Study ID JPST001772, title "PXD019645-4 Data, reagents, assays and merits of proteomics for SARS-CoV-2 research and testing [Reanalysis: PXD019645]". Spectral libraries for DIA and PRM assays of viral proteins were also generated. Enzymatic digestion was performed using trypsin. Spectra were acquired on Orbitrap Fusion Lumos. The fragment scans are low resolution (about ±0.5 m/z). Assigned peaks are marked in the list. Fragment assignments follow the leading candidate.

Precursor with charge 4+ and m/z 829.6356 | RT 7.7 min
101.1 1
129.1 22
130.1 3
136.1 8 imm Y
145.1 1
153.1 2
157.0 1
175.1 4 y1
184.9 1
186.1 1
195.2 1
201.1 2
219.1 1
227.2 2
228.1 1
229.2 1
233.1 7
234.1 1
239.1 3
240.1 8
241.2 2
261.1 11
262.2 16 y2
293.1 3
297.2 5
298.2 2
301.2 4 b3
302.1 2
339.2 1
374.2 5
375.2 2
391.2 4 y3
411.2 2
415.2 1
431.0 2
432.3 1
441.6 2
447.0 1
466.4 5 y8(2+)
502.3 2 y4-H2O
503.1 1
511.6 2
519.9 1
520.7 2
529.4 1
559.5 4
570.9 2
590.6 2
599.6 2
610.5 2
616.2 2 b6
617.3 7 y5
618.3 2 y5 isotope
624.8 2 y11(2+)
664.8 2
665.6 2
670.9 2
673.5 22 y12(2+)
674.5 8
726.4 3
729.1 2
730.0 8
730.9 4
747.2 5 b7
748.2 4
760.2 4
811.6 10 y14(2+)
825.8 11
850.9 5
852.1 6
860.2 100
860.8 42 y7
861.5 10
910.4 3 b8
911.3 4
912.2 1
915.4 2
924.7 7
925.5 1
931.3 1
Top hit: GSRPMSMYETGSGQKPYLPMGEASRPEESR - 99%
Mods: none
Formula: C138H219N41O48S3
Mass error: +0.4 ppm